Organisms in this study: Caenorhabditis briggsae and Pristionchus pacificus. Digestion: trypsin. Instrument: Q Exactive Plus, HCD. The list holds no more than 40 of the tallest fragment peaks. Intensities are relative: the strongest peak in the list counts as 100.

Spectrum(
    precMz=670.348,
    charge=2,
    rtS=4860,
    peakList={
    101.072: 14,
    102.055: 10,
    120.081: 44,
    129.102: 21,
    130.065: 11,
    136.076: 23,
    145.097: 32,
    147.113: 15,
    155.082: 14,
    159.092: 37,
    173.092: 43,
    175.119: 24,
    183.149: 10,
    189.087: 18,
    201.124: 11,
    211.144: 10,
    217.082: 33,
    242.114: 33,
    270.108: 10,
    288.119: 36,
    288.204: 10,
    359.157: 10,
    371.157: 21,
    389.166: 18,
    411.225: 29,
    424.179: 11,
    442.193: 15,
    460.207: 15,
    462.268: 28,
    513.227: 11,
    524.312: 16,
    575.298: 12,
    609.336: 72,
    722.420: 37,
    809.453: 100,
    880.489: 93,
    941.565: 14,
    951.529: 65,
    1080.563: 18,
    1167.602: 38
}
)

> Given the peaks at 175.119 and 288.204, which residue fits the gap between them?
For a gap of 113.085, the match is leucine or isoleucine (L/I), with residue mass 113.084.

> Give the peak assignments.
102.055 -> immonium E | 120.081 -> immonium F | 145.097 -> a2 | 155.082 -> b2-H2O | 173.092 -> b2 | 175.119 -> y1 | 189.087 -> TS internal | 201.124 -> SI internal | 217.082 -> SE internal | 242.114 -> b3-H2O | 270.108 -> SEA-H2O internal | 288.119 -> SEA internal | 288.204 -> y2 | 359.157 -> SEAA internal | 371.157 -> b4-H2O | 389.166 -> b4 | 442.193 -> b5-H2O | 460.207 -> b5 | 462.268 -> y4 | 513.227 -> b6-H2O | 575.298 -> y11-H2O++ | 609.336 -> y5 | 722.420 -> y6 | 809.453 -> y7 | 880.489 -> y8 | 951.529 -> y9 | 1080.563 -> y10 | 1167.602 -> y11

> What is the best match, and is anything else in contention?
1. ATSEAASIFSSLR, probability 99%

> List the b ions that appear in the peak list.
b2, b4 and b5.

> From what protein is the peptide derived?
Adenylyl cyclase-associated protein (WBGene00273298, A0A2A6C6V5, Pristionchus pacificus), residues 696 to 708.